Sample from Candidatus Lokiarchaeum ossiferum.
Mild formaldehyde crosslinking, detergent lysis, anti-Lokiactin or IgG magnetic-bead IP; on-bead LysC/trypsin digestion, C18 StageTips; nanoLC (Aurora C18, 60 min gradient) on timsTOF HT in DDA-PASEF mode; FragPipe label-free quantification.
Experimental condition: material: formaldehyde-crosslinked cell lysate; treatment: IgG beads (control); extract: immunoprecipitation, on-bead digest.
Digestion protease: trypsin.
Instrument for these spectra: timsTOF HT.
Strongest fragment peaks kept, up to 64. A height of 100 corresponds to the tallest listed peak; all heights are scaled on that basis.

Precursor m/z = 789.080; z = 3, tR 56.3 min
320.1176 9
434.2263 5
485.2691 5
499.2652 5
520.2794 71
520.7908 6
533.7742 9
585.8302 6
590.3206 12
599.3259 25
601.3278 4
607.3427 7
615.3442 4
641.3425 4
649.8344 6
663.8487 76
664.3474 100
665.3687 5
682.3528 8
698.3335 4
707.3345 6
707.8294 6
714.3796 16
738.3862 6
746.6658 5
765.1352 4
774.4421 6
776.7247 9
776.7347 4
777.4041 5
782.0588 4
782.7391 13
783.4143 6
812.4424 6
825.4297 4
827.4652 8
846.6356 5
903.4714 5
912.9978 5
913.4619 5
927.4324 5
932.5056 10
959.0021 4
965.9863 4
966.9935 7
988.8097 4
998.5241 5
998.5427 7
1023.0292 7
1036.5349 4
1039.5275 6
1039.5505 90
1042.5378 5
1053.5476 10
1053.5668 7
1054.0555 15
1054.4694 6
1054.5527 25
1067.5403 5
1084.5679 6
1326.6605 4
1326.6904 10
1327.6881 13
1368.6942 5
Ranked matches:
1. MKPIHYNLSLEPDLTAFTFK [0.90]
Mods: none
Elemental formula: C111H169N25O30S
Calculated mass: 2364.2188 Da
Explained intensity: 69%
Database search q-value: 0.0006
Species: Candidatus Lokiarchaeum
Residues whose order the peaks leave open: M1-K2, P3-H5, Y6-L8, P12-D13, T15-T18, F19-K20
Explained peaks:
mz,ion
499.2652,b8(2+)
520.2794,y9(2+)
533.7742,b9-H2O(2+)
590.3206,b5-NH3
599.3259,b10(2+)
607.3427,b5
641.3425,y11(2+)
663.8487,b11(2+)
664.3474,b11(2+) iso1
714.3796,y6
783.4143,parent-NH3(3+)
827.4652,y7
903.4714,b16-H2O(2+)
1036.5349,b18(2+)
1039.5505,y9
1053.5476,y18(2+)
1054.0555,y18(2+) iso1
1054.5527,y18(2+) iso2
1067.5403,b9-NH3
1084.5679,b9
1326.6904,b11
1327.6881,b11 iso1
1368.6942,y12